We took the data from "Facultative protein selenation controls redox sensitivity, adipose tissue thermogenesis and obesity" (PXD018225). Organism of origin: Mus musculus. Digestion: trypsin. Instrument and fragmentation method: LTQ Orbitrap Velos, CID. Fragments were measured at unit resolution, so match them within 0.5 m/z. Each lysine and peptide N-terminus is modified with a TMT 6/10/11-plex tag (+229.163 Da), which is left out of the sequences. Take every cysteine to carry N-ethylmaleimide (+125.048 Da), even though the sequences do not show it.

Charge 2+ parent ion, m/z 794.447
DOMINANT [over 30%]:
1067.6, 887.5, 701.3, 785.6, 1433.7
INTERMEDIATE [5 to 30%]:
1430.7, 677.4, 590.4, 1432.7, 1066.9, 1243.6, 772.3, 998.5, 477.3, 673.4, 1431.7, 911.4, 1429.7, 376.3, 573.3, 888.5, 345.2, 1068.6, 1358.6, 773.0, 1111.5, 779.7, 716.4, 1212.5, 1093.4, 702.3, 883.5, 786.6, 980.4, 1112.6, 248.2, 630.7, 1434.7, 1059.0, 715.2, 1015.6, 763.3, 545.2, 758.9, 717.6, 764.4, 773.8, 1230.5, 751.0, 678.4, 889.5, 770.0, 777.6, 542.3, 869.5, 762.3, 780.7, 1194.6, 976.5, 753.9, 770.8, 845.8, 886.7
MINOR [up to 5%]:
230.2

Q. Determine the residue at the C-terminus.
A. The residue is lysine (K).

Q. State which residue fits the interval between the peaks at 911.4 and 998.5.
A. Taking the difference yields 87.1, in agreement with serine (S), residue mass 87.0.

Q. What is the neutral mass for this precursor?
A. The m/z less the proton mass (1.00728), all multiplied by 2, is 1586.879 Da.

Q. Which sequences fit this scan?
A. {"DCQPLSLTK": "high"}

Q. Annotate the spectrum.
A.
y6	887.5
b3	701.3
parent-H2O++	785.6
y4	677.4
y3	590.4
y8	1243.6
b6	998.5
y2	477.3
a3	673.4
b5	911.4
y1	376.3
y3-NH3 or b2	573.3
y6 13C	888.5
b1	345.2
b7	1111.5
b8	1212.5
b3 13C	702.3
a5	883.5
b6-H2O	980.4
b7 13C	1112.6
y7	1015.6
a2	545.2
y4 13C	678.4
y6-H2O	869.5
b8-H2O	1194.6